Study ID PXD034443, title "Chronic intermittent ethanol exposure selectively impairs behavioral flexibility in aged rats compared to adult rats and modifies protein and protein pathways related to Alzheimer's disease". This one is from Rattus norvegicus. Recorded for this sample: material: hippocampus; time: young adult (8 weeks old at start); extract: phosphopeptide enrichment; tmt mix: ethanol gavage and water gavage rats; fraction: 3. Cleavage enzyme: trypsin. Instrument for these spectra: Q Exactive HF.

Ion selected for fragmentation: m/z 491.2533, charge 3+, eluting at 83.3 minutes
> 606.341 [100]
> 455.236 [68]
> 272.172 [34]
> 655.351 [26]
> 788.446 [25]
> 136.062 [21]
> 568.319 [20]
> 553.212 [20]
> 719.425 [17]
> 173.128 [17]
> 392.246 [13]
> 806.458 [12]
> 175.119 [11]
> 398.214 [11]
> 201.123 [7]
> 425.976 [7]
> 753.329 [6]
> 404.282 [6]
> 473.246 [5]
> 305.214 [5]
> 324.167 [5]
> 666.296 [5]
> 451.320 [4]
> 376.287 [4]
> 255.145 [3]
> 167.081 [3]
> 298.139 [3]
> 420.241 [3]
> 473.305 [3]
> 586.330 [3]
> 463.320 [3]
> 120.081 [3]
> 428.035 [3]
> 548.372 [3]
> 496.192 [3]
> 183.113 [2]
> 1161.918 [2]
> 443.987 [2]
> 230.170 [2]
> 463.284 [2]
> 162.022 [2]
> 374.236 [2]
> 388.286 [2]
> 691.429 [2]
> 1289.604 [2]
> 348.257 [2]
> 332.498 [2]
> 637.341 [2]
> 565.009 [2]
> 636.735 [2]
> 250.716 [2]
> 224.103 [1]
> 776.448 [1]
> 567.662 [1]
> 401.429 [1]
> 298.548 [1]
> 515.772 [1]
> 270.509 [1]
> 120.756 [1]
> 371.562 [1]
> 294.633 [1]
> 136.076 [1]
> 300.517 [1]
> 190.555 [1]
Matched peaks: 175.119 is y1 | 272.172 is y2 | 496.192 is y4 | 553.212 is y5 | 666.296 is y6 | 753.329 is y7 | 392.246 is b1 | 606.341 is b3 | 719.425 is b4 | 806.458 is b5 | 255.145 is y2-NH3 | 398.214 is y4-H3PO4 | 455.236 is y5-H3PO4 | 568.319 is y6-H3PO4 | 655.351 is y7-H3PO4 | 473.305 is b2-H2O | 788.446 is b5-H2O | 463.320 is a2 | 691.429 is a4 | 173.128 is internal IS-CO | 183.113 is internal IS-H2O | 201.123 is internal IS | 305.214 is cleaved tag
Top candidate: [TMTpro]-SVDISLGGS[Phospho]PR [99%]
Error: -1.6 ppm | Share of listed intensity explained: 78% | Protein: Pleckstrin homology domain containing A7 (Plekha7, A0A8I6A1V7) | Protein positions: 553-563 | Taxon: Rattus norvegicus | Precursor neutral mass: 1470.738 Da